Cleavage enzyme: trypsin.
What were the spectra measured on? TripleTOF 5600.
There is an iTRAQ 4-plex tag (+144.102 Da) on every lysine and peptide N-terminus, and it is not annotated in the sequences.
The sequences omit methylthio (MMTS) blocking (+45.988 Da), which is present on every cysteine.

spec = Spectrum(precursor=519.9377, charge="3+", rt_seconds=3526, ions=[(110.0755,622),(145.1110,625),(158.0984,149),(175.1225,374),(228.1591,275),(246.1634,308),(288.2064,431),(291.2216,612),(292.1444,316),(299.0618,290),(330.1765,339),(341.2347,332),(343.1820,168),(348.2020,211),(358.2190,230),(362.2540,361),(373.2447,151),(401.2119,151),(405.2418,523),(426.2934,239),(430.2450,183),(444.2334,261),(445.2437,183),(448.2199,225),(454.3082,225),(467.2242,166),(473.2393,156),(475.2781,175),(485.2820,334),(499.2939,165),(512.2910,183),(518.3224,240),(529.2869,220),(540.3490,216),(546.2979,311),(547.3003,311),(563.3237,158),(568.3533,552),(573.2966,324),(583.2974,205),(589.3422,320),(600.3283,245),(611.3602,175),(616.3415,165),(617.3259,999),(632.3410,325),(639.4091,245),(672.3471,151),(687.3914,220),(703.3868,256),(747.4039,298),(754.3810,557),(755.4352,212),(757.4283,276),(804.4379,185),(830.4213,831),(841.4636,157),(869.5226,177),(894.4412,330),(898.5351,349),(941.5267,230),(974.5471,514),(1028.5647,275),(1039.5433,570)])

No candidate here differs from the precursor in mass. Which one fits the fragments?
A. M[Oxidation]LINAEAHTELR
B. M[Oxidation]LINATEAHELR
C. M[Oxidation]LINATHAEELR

Answer: C
Matched b and y ions by option: 4 for A, 6 for B and 8 for C.

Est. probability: 0.99
Marked peaks: 145.1110 (whole tag) | 288.2064 (y_2) | 292.1444 (b_1) | 518.3224 (b_3) | 546.2979 (y_4) | 568.3533 (b_4-CH4SO) | 617.3259 (y_5) | 703.3868 (b_5) | 754.3810 (y_6) | 804.4379 (b_6)